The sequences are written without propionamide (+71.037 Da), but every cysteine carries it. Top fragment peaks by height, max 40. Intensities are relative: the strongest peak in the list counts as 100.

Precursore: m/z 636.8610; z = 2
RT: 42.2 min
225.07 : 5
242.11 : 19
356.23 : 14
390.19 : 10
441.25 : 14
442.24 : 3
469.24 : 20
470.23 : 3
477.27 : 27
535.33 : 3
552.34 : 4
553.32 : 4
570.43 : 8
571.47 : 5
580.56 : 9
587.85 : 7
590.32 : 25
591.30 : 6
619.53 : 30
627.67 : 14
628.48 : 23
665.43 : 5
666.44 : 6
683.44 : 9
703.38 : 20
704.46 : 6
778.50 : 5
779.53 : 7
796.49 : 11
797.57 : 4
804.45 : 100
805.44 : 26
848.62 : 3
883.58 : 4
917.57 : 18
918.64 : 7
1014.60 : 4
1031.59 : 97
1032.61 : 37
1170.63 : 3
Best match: LQNITLLSGGEK
Estimated confidence: 99%
Competing matches: nothing close
Formula: C55H97N15O19
Monoisotopic mass: 1271.7085 Da
Precursor error: -0.8 ppm
Precursor neutral mass: 1271.707 Da
Assigned peaks:
- b2-NH3, 225.07
- b2, 242.11
- b3, 356.23
- y4, 390.19
- a4, 441.25
- b4, 469.24
- b4+i, 470.23
- y5, 477.27
- b5-H2O, 552.34
- b5-NH3, 553.32
- b5, 570.43
- y11(2+), 580.56
- y6, 590.32
- y6+i, 591.30
- p-H2O(2+), 627.67
- b6-H2O, 665.43
- b6-NH3, 666.44
- b6, 683.44
- y7, 703.38
- y7+i, 704.46
- b7-H2O, 778.50
- b7-NH3, 779.53
- b7, 796.49
- b7+i, 797.57
- y8, 804.45
- y8+i, 805.44
- b8, 883.58
- y9, 917.57
- y9+i, 918.64
- y10-NH3, 1014.60
- y10, 1031.59
- y10+i, 1032.61

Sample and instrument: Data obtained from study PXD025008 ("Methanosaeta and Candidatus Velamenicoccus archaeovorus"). Recorded for this sample: run type: fraction series; organism: Methanosaeta and Candidatus Velamenicoccus archaeovorus (enrichment culture); material: cells; medium: methanogenic medium with limonene as carbon source; extract: 10 000 S pellet (10kS cells); fraction: gel slice 02. Digestion enzyme: trypsin. Spectra were acquired by CID fragmentation; the instrument was LTQ Orbitrap Velos. Fragment tolerance: 0.5 m/z.